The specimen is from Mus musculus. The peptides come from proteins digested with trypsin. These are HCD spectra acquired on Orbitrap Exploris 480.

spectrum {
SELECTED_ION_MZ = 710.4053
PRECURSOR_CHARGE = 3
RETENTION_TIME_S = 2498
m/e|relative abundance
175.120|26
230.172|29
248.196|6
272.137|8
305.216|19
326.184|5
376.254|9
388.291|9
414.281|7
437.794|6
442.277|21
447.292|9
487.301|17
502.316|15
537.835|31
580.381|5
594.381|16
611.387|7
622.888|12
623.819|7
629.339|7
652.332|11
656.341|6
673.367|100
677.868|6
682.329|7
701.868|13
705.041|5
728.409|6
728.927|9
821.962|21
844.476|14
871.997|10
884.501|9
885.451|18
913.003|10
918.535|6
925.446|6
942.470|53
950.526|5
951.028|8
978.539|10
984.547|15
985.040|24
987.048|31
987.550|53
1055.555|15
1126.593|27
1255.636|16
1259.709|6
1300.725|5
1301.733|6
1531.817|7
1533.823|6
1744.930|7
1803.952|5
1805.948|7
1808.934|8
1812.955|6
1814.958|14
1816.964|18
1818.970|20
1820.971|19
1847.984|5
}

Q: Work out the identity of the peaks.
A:
mz,ion
175.120,y1
272.137,y2-NH3
305.216,tag ion
414.281,a1
437.794,b2^2
442.277,b1
487.301,y4
502.316,b3^2
537.835,b4^2
594.381,b5^2
622.888,b6^2
656.341,y6-NH3
673.367,y6
728.927,b8^2
821.962,b10^2
844.476,y13^2
885.451,y8
925.446,y9-NH3
942.470,y9
1055.555,y10
1126.593,y11
1255.636,y12

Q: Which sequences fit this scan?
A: (+304.21)-HK(+304.21)EAIGPDGEVVNR
P(correct): 99%

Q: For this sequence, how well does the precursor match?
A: m/z (calc) = 710.4035; error = +2.6 ppm.

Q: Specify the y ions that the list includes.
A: y1, y4, y6, y8, y9, y10, y11, y12 and y13.